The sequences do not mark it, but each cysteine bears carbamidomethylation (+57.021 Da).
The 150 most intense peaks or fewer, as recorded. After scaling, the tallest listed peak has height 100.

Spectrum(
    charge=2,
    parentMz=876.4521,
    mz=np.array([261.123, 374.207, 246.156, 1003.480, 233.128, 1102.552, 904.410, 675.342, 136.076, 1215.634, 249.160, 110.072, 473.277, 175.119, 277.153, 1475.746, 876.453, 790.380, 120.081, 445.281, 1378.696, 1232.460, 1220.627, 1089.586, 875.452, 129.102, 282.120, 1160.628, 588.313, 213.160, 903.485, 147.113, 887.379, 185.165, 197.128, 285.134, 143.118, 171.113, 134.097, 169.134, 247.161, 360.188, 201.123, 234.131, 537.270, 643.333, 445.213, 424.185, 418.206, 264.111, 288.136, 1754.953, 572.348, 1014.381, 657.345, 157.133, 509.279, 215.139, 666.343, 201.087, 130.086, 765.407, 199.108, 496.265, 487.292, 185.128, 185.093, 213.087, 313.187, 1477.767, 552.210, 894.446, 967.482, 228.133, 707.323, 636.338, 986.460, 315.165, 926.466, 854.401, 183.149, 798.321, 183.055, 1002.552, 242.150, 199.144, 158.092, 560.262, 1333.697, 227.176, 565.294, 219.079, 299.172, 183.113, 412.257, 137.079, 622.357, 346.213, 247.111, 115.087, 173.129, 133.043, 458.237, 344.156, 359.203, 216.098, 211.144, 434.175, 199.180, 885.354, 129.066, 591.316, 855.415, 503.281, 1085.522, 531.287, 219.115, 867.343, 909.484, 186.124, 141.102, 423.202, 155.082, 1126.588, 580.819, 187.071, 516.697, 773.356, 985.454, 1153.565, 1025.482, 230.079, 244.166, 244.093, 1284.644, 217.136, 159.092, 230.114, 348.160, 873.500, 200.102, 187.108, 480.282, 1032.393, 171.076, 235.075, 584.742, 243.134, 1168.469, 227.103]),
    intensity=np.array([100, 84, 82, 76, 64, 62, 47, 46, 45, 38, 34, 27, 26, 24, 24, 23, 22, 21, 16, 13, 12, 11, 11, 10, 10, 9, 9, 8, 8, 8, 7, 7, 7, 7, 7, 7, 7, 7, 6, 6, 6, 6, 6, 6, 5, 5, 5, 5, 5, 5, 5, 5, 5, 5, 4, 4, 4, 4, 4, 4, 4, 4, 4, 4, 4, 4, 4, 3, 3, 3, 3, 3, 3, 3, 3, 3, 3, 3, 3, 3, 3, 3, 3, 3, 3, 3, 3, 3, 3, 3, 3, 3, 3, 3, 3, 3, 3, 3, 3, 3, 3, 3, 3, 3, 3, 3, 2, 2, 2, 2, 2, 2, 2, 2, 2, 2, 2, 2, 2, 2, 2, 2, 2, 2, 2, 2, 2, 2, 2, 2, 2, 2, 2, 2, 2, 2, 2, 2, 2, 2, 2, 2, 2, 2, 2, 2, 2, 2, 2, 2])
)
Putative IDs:
1) IYPYLVVNDSGLGDAR [99%]
Formula: C79H122N20O25 | Calculated monoisotopic mass: 1750.8890 Da | Precursor error: +0.4 ppm | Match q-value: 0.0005 | Precursor neutral mass: 1750.890 Da | Stretches of unproven order: I1-Y2, N8-D9, G13-D14
Matched peaks: internal YP 261.123; b3 374.207; y2 246.156; y10 1003.480; internal YP-CO 233.128; y11 1102.552; y9 904.410; y7 675.342; imm(Y) 136.076; y12 1215.634; a2 249.160; internal PYLV 473.277; y1 175.119; b2 277.153; y14 1475.746; precursor^2+ 876.453; y13 1378.696; y6 588.313; internal LV 213.160; y9-NH3 887.379; internal LV-CO 185.165; internal GL-CO 143.118; internal GL 171.113; y2 isotope 247.161; internal YP-CO isotope 234.131; b4 537.270; internal YPY 424.185; y4 418.206; internal PYLVV 572.348; a4 509.279; internal VVN 313.187; internal GLG 228.133; y10-NH3 986.460; internal SGLG 315.165; internal VV 199.144; y1-NH3 158.092; imm(Y) isotope 137.079; a3 346.213; y3-NH3 344.156; y11-NH3 1085.522; y5 531.287; internal DA 187.071; internal ND 230.079; internal GDA 244.093

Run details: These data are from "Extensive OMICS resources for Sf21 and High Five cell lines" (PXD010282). Organisms in this study: Spodoptera frugiperda and Trichoplusia ni. Experimental condition: strain: Sf21; material: cells; extract: tryptic peptides, high pH reversed-phase prefractionated; method: MaxQuant Andromeda peak list, HCD FTMS. Proteolysis: trypsin. Processing: isotope clusters collapsed and converted to charge 1; other peaks left as measured.